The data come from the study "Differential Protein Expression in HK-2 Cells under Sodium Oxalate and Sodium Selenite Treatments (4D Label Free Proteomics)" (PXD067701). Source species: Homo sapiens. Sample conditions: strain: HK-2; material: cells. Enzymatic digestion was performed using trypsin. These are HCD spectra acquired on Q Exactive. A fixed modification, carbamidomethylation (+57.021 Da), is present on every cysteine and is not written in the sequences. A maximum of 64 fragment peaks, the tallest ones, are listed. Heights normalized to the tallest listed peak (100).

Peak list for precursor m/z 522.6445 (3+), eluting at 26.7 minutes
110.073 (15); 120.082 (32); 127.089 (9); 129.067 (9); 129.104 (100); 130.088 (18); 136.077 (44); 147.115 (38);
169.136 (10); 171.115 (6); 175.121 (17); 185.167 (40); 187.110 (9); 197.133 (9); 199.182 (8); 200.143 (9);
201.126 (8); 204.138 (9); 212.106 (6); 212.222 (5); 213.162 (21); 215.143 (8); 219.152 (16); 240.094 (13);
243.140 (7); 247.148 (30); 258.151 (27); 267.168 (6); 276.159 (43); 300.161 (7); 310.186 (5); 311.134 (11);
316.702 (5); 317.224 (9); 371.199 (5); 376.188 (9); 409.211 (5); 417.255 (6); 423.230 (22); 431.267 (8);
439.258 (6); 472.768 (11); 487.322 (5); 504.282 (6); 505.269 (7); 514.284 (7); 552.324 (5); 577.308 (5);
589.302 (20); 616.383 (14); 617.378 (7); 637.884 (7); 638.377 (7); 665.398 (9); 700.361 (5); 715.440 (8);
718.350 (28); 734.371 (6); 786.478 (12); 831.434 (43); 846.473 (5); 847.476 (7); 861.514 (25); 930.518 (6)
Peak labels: {"147.115": "y1", "310.186": "y2", "665.398": "y5", "861.514": "y7", "431.267": "y7^2+", "637.884": "y11^2+", "577.308": "b5", "129.104": "y1-H2O", "130.088": "y1-NH3", "136.077": "Y immonium"}
Best match: YKDVAKPVIELYK [more likely than not, 80%]
Neutral mass: 1564.912 Da